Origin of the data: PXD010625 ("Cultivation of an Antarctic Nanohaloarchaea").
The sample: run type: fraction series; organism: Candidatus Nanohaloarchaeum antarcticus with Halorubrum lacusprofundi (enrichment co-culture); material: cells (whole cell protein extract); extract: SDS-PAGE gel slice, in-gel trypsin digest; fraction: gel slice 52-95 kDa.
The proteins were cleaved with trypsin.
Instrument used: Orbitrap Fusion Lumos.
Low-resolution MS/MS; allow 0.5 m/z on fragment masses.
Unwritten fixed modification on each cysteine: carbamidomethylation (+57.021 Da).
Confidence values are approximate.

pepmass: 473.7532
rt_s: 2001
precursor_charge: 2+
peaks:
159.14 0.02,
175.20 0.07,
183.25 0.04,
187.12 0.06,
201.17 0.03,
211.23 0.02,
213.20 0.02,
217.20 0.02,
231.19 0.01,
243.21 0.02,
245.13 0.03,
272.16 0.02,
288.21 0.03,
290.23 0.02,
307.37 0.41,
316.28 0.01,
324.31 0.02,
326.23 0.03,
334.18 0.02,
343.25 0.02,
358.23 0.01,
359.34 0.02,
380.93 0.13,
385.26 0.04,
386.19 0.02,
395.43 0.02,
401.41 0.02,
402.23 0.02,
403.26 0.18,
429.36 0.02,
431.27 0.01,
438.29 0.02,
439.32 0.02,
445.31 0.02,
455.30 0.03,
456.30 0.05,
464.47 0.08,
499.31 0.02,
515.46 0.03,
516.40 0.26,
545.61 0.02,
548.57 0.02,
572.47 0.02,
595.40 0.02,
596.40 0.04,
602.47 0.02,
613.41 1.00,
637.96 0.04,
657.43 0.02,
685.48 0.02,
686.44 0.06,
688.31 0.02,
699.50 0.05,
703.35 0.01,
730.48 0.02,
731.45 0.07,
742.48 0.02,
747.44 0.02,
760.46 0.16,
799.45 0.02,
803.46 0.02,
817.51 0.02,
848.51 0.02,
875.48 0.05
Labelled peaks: 175.20 = y(1)+, 290.23 = y(2)+, 403.26 = y(3)+, 516.40 = y(4)+, 613.41 = y(5)+, 307.37 = y(5)++, 760.46 = y(6)+, 380.93 = y(6)++, 875.48 = y(7)+, 438.29 = y(7)++, 187.12 = b(2)+, 334.18 = b(3)+, 431.27 = b(4)+, 657.43 = b(6)+, 385.26 = y(3)-H2O+, 596.40 = y(5)-NH3+, 159.14 = a(2)+, 464.47 = parent-H2O++
Sequence: ADFPILDR (99%)
Mods: none; Molecular formula: C43H67N11O13; Precursor error: -0.1 ppm; Intensity explained: 70%; Backbone bonds with an ion: 7 of 7; Residues whose order the peaks leave open: none